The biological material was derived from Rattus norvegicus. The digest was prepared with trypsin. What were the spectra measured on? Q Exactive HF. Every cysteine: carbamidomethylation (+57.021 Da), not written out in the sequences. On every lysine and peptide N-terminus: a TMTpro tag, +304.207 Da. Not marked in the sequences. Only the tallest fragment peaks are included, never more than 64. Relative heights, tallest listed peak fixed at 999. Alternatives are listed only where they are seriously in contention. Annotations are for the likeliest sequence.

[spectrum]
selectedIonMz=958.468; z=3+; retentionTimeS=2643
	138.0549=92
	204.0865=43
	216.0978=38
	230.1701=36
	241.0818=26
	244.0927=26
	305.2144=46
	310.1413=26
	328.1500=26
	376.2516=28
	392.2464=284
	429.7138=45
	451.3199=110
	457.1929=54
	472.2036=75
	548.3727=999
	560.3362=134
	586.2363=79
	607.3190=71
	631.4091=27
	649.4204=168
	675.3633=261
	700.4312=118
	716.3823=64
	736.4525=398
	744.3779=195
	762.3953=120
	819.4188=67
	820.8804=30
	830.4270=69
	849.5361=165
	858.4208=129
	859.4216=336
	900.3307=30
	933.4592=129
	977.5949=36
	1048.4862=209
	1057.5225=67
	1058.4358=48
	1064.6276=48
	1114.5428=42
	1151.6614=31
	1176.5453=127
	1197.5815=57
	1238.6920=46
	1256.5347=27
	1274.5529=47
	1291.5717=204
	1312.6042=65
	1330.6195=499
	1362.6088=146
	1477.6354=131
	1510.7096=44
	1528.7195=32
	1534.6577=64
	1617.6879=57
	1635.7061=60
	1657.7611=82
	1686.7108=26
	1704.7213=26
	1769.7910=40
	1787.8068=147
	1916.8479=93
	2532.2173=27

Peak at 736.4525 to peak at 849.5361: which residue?
Subtraction gives 113.0836, which matches the residue mass of leucine or isoleucine (L/I) (113.0841).

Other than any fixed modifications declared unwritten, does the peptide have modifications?
Yes, the peptide carries deamidation on N12.

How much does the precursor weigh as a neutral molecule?
Neutral mass: 2872.382 Da; formula: (m/z − 1.00728) × 3.

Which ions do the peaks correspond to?
- 451.3199: y1 +K
- 548.3727: y2 +P
- 649.4204: y3 +T
- 736.4525: y4 +S
- 849.5361: y5 +L
- 977.5949: y6 +Q
- 1064.6276: y7 +S
- 1151.6614: y8 +S
- 1238.6920: y9 +S
- 392.2464: b1 +S
- 560.3362: b3 +PA
- 675.3633: b4 +D
- 762.3953: b5 +S
- 819.4188: b6 +G
- 933.4592: b7 +N
- 1048.4862: b8 +D
- 1176.5453: b9 +Q
- 1291.5717: b10 +D
- 1362.6088: b11 +A
- 1477.6354: b12 +N[Deamidated]
- 1534.6577: b13 +G
- 1635.7061: b14 +T
- 631.4091: y3-H2O
- 744.3779: b5-H2O
- 1274.5529: b10-NH3
- 1617.6879: b14-H2O
- 1704.7213: b15-H2O
- 216.0978: internal-SQ
- 244.0927: internal-DQ
- 305.2144: tag ion

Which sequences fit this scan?
SPADSGNDQDAN[Deamidated]GTSSSQLSTPK
Confidence in the match: 0.99
Alternatives: none found

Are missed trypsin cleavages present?
No.

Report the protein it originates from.
Neuronal migration protein doublecortin (Dcx, Q9ESI7), residues 306 to 328.

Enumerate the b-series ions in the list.
b1, b3, b4, b5, b6, b7, b8, b9, b10, b11, b12, b13 and b14.